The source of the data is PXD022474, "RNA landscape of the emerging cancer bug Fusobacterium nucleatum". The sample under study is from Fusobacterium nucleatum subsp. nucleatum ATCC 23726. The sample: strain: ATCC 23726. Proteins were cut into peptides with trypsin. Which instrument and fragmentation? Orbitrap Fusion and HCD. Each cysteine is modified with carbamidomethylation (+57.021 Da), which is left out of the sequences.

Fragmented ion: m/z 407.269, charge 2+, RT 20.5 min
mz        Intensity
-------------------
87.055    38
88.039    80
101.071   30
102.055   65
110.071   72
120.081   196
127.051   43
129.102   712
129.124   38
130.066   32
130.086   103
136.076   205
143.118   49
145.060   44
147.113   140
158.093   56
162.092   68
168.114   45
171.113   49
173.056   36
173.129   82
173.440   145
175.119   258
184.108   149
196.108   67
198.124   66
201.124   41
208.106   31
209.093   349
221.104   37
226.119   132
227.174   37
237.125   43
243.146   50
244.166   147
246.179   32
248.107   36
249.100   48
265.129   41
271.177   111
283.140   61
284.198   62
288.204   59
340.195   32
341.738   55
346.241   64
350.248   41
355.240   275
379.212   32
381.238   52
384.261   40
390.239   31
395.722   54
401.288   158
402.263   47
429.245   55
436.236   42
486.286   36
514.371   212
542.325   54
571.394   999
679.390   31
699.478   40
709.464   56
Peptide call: NKGIILR - 99%
Mods: none | Elemental formula: C36H68N12O9 | Monoisotopic mass: 812.5232 Da | Matched intensity: 36% | Bonds covered: 6 of 6 | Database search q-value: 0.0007 | Source protein: Cell shape-determining protein MreB (ppx, D5RDX3) | Position in protein: 37-43 | Protein's organism: Fusobacterium nucleatum | Measured neutral mass: 812.523 Da
Marked peaks: 571.394 (y5+), 175.119 (y1+), 514.371 (y4+), 401.288 (y3+), 226.119 (b2-NH3+), 271.177 (y2-NH3+), 198.124 (b4-H2O++), 284.198 (internal-GII), 283.140 (b3-NH3+), 288.204 (y2+), 158.093 (y1-NH3+), 341.738 (y6-NH3++), 243.146 (b2+), 350.248 (y6++), 384.261 (y3-NH3+), 87.055 (a1+)